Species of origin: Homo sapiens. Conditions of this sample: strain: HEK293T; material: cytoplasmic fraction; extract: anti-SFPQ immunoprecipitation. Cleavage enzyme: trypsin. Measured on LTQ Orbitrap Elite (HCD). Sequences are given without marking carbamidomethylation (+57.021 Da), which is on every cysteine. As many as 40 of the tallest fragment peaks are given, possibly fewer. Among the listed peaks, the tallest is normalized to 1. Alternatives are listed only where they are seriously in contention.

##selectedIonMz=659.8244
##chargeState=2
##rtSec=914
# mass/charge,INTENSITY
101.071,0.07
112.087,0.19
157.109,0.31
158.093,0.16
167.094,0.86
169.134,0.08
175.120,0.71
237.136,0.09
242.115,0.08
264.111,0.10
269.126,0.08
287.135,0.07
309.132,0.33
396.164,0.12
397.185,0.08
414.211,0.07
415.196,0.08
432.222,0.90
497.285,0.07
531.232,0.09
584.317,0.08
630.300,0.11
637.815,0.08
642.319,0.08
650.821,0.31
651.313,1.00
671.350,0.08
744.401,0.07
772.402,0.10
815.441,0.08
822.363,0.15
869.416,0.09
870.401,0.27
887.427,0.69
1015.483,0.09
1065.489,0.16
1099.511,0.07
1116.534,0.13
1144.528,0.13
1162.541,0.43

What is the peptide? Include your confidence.
1. RPGSVSSTDQER (99%)

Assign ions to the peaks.
y1	175.120
y3	432.222
y7	822.363
y10	1065.489
y11	1162.541
b5	497.285
b6	584.317
b7	671.350
b8	772.402
b9	887.427
b10	1015.483
b11	1144.528
y1-H2O	157.109
y1-NH3	158.093
y2-NH3	287.135
y3-H2O	414.211
y3-NH3	415.196
b2-NH3	237.136
b9-H2O	869.416
b9-NH3	870.401
a8	744.401
a11	1116.534
precursor-H2O(2+)	650.821
precursor-NH3(2+)	651.313
internal PGS	242.115
immonium Q	101.071
immonium R-NH3	112.087

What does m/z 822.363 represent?
Identity of m/z 822.363: y7 - the last 7 residues (SSTDQER), charge 1+.

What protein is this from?
Probable E3 ubiquitin-protein ligase IRF2BPL (IRF2BPL, Q9H1B7), residues 331 to 342.

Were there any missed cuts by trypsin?
None.

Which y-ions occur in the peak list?
y1, y3, y7, y10 and y11.